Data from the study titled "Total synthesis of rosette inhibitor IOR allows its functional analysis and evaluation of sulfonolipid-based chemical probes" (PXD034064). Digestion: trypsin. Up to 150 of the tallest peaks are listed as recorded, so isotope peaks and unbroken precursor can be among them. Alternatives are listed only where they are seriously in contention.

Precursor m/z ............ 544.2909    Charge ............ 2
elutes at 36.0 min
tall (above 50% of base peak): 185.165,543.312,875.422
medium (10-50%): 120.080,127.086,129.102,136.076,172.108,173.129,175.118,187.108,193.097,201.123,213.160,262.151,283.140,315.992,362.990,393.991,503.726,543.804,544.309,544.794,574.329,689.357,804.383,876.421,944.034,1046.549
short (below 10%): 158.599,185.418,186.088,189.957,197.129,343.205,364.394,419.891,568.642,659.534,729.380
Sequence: VIADDQLSAR
Est. probability: 99%
Molecular formula: C45H78N14O17 | Explained intensity: 45% | Backbone bonds with an ion: 5 of 9 | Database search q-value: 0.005 | Protein's organism: Salpingoeca rosetta | Precursor neutral mass: 1086.567 Da | Residues the ladder does not order: V1-I2, Q6-A9
Peak identities: 173.129 LS-CO internal, 175.118 y1, 185.165 a2, 201.123 LS internal, 213.160 b2, 574.329 y5, 689.357 y6, 804.383 y7, 875.422 y8, 876.421 y8 iso1